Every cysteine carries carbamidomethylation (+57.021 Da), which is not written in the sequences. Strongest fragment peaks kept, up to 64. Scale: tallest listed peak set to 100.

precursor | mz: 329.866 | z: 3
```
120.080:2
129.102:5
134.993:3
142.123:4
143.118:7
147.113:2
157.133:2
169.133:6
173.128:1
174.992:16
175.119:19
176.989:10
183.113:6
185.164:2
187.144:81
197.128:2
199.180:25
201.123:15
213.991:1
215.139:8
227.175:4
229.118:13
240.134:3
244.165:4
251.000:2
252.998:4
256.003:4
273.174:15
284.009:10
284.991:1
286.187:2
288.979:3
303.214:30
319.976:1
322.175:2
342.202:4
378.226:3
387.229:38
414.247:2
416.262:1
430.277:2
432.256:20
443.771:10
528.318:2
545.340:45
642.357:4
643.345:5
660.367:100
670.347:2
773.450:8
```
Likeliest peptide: TLIDLEKR
Assignment confidence: 99%
Could also be: -
Mods: none | Formula: C43H78N12O14 | Calculated monoisotopic mass: 986.5760 Da | Intensity explained: 82% | Source protein: Centrosomal protein of 120 kDa (CEP120, Q8N960) | Protein positions: 715-722 | Taxon: Homo sapiens | Stretches of unproven order: none
Matched peaks: 660.367: y5+, 187.144: a2+, 545.340: y4+, 387.229: y6++, 303.214: y2+, 199.180: internal LI-CO, 432.256: y3+, 175.119: y1+, 273.174: y4++, 201.123: internal ID-CO, 229.118: internal ID, 443.771: y7++, 215.139: b2+, 773.450: y6+, 643.345: y5-NH3+, 642.357: y5-H2O+, 342.202: internal LID, 227.175: internal LI, 378.226: y6-H2O++, 322.175: y5-NH3++, 286.187: y2-NH3+, 414.247: y3-H2O+, 528.318: y4-NH3+, 197.128: b2-H2O+

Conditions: The sample analysed here came from Homo sapiens. enzyme=trypsin. Ions fragmented via HCD.